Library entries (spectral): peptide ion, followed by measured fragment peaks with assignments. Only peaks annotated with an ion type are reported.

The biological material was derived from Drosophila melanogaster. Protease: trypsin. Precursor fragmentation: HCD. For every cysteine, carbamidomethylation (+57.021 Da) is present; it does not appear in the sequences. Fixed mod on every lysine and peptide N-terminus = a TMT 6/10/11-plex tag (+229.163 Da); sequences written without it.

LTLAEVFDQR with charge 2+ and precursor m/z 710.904
1. 101.071 <4> imm(Q)
2. 102.055 <3> imm(E)
3. 112.087 <6> imm(R-NH3)
4. 120.081 <20> imm(F)
5. 157.108 <3> y1-H2O
6. 157.134 <4> int(LA-CO)
7. 158.092 <10> y1-NH3
8. 175.119 <35> y1
9. 185.129 <3> int(LA)
10. 187.144 <6> int(TL-CO)
11. 201.087 <7> int(AE)
12. 201.124 <4> int(EV-CO)
13. 215.139 <10> int(TL)
14. 229.119 <2> int(EV)
15. 230.170 <75> whole tag
16. 235.108 <2> int(FD-CO)
17. 244.093 <5> int(DQ)
18. 263.103 <4> int(FD)
19. 268.166 <3> int(TLA-H2O)
20. 285.167 <7> y2-H2O
21. 286.151 <21> y2-NH3
22. 286.176 <7> int(TLA)
23. 300.155 <4> int(AEV)
24. 303.177 <100> y2
25. 314.171 <4> int(LAE)
26. 315.259 <18> a1
27. 343.254 <23> b1
28. 415.219 <3> int(TLAE)
29. 416.307 <6> a2
30. 426.292 <4> b2-H2O
31. 444.302 <28> b2
32. 529.392 <8> a3
33. 548.247 <3> y4-NH3
34. 557.386 <16> b3
35. 628.424 <24> b4
36. 664.341 <6> y5
37. 729.472 <8> a5
38. 757.466 <27> b5
39. 856.536 <4> b6
Conf.: 0.99

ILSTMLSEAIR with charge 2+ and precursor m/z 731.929
1. 112.087 <4> imm(R-NH3)
2. 157.134 <10> int(AI-CO)
3. 158.093 <10> y1-NH3
4. 171.077 <2> int(ST-H2O)
5. 175.119 <58> y1
6. 183.113 <3> int(LS-H2O)
7. 185.129 <7> int(AI)
8. 189.087 <3> int(ST)
9. 199.072 <2> int(SE-H2O)
10. 201.087 <3> int(EA)
11. 201.124 <2> int(LS)
12. 217.082 <6> int(SE)
13. 230.171 <100> whole tag
14. 233.096 <3> int(TM)
15. 271.177 <10> y2-NH3
16. 288.119 <6> int(SEA)
17. 288.204 <4> y2
18. 302.118 <4> int(STM-H2O)
19. 315.260 <36> a1
20. 320.128 <3> int(STM)
21. 330.166 <2> int(LSE)
22. 342.214 <5> y3-NH3
23. 343.255 <42> b1
24. 359.241 <22> y3
25. 401.204 <4> int(LSEA)
26. 428.345 <3> a2
27. 433.212 <5> int(LSTM)
28. 456.339 <16> b2
29. 515.376 <2> a3
30. 525.360 <2> b3-H2O
31. 543.372 <14> b3
32. 575.316 <5> y5
33. 616.423 <3> a4
34. 626.409 <9> b4-H2O
35. 644.420 <25> b4
36. 688.400 <5> y6
37. 722.924 <5> precursor-H2O²⁺
38. 747.466 <4> a5
39. 757.450 <5> b5-H2O
40. 775.460 <37> b5
41. 819.441 <8> y7
42. 860.548 <2> a6
43. 888.544 <18> b6
44. 920.490 <11> y8
45. 957.566 <10> b7-H2O
46. 975.576 <13> b7
47. 989.512 <2> y9-H2O
48. 1007.521 <31> y9
49. 1086.611 <7> b8-H2O
50. 1102.591 <4> y10-H2O
51. 1104.619 <13> b8
52. 1120.605 <54> y10
53. 1147.658 <2> a9
54. 1175.655 <9> b9
Conf.: 0.99

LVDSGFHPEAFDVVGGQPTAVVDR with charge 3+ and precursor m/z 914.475
1. 110.072 <100> imm(H)
2. 112.087 <2> imm(R-NH3)
3. 120.081 <17> imm(F)
4. 158.093 <3> y1-NH3
5. 171.113 <2> int(AV)
6. 175.119 <35> y1
7. 181.098 <3> int(PT-H2O)
8. 199.108 <15> int(PT)
9. 215.103 <2> int(VD)
10. 227.103 <26> int(PE)
11. 230.170 <13> whole tag
12. 235.119 <5> int(HP)
13. 243.109 <2> int(GGQ)
14. 252.135 <4> int(PTA-H2O)
15. 263.103 <2> int(FD)
16. 270.145 <7> int(PTA)
17. 273.120 <3> y2-NH3
18. 290.147 <2> y2
19. 298.140 <22> int(PEA)
20. 315.260 <5> a1
21. 334.140 <4> int(AFD)
22. 342.178 <2> int(VGGQ)
23. 343.255 <11> b1
24. 346.152 <4> int(HPE-H2O)
25. 362.171 <1> int(FDV)
26. 364.162 <2> int(HPE)
27. 369.214 <6> int(PTAV)
28. 372.188 <2> y3-NH3
29. 389.215 <4> y3
30. 414.329 <2> a2
31. 429.190 <1> int(SGFH)
32. 442.324 <8> b2
33. 445.209 <4> int(PEAF)
34. 463.182 <2> int(EAFD)
35. 468.282 <2> int(PTAVV)
36. 488.284 <3> y4
37. 493.270 <16> b7²⁺
38. 541.797 <3> b8²⁺
39. 557.351 <25> b3
40. 559.322 <3> y5
41. 560.236 <20> int(PEAFD)
42. 583.311 <2> int(PTAVVD)
43. 606.318 <15> b9²⁺
44. 641.837 <8> b10²⁺
45. 644.384 <8> b4
46. 659.305 <3> int(PEAFDV)
47. 660.368 <2> y6
48. 673.411 <3> a5
49. 683.394 <3> b5-H2O
50. 701.406 <40> b5
51. 715.369 <2> b11²⁺
52. 715.872 <2> b11²⁺ M+1
53. 740.396 <3> y7-NH3
54. 757.422 <19> y7
55. 772.885 <21> b12²⁺
56. 820.479 <40> a6
57. 822.419 <3> b13²⁺
58. 822.921 <4> b13²⁺ M+1
59. 848.474 <63> b6
60. 868.455 <2> y8-NH3
61. 885.481 <2> y8
62. 942.500 <8> y9
63. 957.538 <15> a7
64. 982.496 <2> y10-NH3
65. 985.533 <26> b7
66. 999.524 <33> y10
67. 1098.593 <23> y11
68. 1197.661 <16> y12
69. 1312.688 <10> y13
70. 1459.758 <6> y14
71. 1460.761 <7> y14 M+1
72. 1530.795 <6> y15
73. 1531.800 <7> y15 M+1
74. 1659.839 <2> y16
75. 1660.840 <3> y16 M+1
76. 1756.890 <8> y17
77. 1757.893 <12> y17 M+1
Conf.: 0.99

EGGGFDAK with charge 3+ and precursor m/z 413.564
1. 120.081 <100> imm(F)
2. 230.170 <30> whole tag
3. 331.218 <25> a1
4. 359.213 <3> b1
5. 376.277 <25> y1
6. 416.235 <4> b2
7. 445.262 <3> a3
8. 447.314 <15> y2
9. 473.257 <13> b3
10. 502.284 <12> a4
11. 530.279 <28> b4
12. 544.331 <3> y3-H2O
13. 562.341 <6> y3
14. 649.353 <8> a5
15. 677.348 <4> b5
16. 792.374 <3> b6
Conf.: 0.99

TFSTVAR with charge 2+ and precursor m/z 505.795
1. 112.087 <14> imm(R-NH3)
2. 120.081 <35> imm(F)
3. 143.118 <2> int(VA-CO)
4. 157.109 <4> y1-H2O
5. 158.092 <37> y1-NH3
6. 161.092 <3> int(ST-CO)
7. 171.077 <6> int(ST-H2O)
8. 171.113 <6> int(VA)
9. 173.129 <7> int(TV-CO)
10. 175.119 <100> y1
11. 183.113 <4> int(TV-H2O)
12. 189.087 <3> int(ST)
13. 201.124 <5> int(TV)
14. 217.097 <3> int(FS-H2O)
15. 229.130 <27> y2-NH3
16. 230.170 <56> whole tag
17. 235.108 <7> int(FS)
18. 246.156 <9> y2
19. 270.145 <10> int(STV-H2O)
20. 288.156 <5> int(STV)
21. 303.223 <10> a1
22. 318.145 <20> int(FST-H2O)
23. 328.198 <7> y3-NH3
24. 331.218 <27> b1
25. 336.155 <3> int(FST)
26. 345.224 <6> y3
27. 428.261 <2> y4-H2O
28. 446.273 <5> y4
29. 450.291 <8> a2
30. 460.276 <3> b2-H2O
31. 478.286 <22> b2
32. 533.304 <9> y5
33. 537.323 <8> a3
34. 547.308 <20> b3-H2O
35. 565.318 <48> b3
36. 638.371 <25> a4
37. 648.356 <28> b4-H2O
38. 666.366 <42> b4
39. 680.372 <11> y6
40. 737.438 <7> a5
41. 747.424 <4> b5-H2O
42. 765.434 <5> b5
Conf.: 0.99